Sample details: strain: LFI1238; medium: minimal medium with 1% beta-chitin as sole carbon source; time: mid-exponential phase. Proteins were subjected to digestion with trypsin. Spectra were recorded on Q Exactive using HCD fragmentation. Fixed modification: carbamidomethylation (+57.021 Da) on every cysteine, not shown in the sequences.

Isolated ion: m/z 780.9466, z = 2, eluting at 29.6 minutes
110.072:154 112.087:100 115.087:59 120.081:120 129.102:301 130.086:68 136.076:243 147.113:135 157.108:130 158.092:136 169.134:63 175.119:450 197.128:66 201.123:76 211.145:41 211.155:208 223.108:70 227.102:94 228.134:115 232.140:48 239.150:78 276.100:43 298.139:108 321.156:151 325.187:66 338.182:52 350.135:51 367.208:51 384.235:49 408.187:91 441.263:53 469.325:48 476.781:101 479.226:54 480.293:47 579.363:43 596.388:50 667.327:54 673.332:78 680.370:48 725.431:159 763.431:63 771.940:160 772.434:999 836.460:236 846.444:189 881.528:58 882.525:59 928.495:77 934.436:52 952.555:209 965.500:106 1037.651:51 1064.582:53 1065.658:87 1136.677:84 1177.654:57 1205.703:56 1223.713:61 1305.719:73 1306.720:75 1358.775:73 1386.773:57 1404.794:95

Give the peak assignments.
175.12 -> y1 +R, 338.18 -> y2 +Y, 680.37 -> y6, 836.46 -> y8 +GV, 965.50 -> y9 +E, 1064.58 -> y10 +V, 1177.65 -> y11 +L, 1305.72 -> y12 +Q, 1404.79 -> y13 +V, 384.24 -> b3 +RVQ, 596.39 -> b5 +LV, 725.43 -> b6 +E, 881.53 -> b8 +GV, 441.26 -> b8++, 952.56 -> b9 +A, 476.78 -> b9++, 1136.68 -> b11 +LA, 1223.71 -> b12 +S, 1386.77 -> b13 +Y, 157.11 -> y1-H2O, 158.09 -> y1-NH3, 321.16 -> y2-NH3, 408.19 -> y3-NH3, 479.23 -> y4-NH3, 239.15 -> b2-NH3, 367.21 -> b3-NH3, 480.29 -> b4-NH3, 579.36 -> b5-NH3, 1205.70 -> b12-H2O, 1358.78 -> a13, 771.94 -> precursor-H2O++, 772.43 -> precursor-NH3++, 228.13 -> internal VQ, 112.09 -> imm. R-NH3, 136.08 -> imm. Y, 882.53 -> b8 isotope, 1306.72 -> y12 isotope

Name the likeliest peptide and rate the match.
RVQLVEGVALASYR
Reliability: 0.99